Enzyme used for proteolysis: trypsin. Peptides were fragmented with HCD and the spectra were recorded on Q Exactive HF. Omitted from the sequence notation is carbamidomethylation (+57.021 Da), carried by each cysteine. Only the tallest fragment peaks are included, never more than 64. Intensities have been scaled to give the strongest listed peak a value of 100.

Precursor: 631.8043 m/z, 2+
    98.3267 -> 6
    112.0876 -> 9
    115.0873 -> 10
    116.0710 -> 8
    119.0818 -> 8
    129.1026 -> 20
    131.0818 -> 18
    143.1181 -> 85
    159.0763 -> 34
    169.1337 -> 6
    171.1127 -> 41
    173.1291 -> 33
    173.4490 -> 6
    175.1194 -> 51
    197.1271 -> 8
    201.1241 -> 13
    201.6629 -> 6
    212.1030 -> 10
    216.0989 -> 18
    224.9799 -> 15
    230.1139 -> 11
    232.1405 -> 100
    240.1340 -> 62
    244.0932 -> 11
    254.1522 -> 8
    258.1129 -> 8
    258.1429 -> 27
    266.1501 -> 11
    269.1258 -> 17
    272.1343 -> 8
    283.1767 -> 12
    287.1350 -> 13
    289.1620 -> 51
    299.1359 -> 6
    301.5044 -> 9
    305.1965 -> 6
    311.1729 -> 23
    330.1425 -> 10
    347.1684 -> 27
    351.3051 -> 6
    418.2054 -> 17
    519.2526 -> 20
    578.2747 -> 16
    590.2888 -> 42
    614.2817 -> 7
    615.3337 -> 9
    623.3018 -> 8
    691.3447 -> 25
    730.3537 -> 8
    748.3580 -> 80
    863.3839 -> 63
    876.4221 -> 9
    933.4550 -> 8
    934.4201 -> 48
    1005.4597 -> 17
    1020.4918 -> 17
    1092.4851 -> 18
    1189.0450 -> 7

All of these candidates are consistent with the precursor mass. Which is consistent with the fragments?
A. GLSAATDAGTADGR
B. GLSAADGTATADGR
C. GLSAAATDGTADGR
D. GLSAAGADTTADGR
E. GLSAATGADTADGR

B, i.e. GLSAADGTATADGR. Matched b and y ion counts: 11 for A, 14 for B, 11 for C, 11 for D and 11 for E.

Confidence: confident, 99%
What each peak is: 175.1194 y1, 232.1405 y2, 347.1684 y3, 418.2054 y4, 519.2526 y5, 590.2888 y6, 691.3447 y7, 748.3580 y8, 863.3839 y9, 934.4201 y10, 1005.4597 y11, 1092.4851 y12, 171.1127 b2, 258.1429 b3, 330.1425 y3-17, 730.3537 y8-18, 240.1340 b3-18, 311.1729 b4-18, 143.1181 a2, 131.0818 internal SA-28, 159.0763 internal SA, 173.1291 internal LS-28, 201.1241 internal LS, 212.1030 internal SAA-18, 230.1139 internal SAA, 244.0932 internal ADG, 112.0876 immonium R-17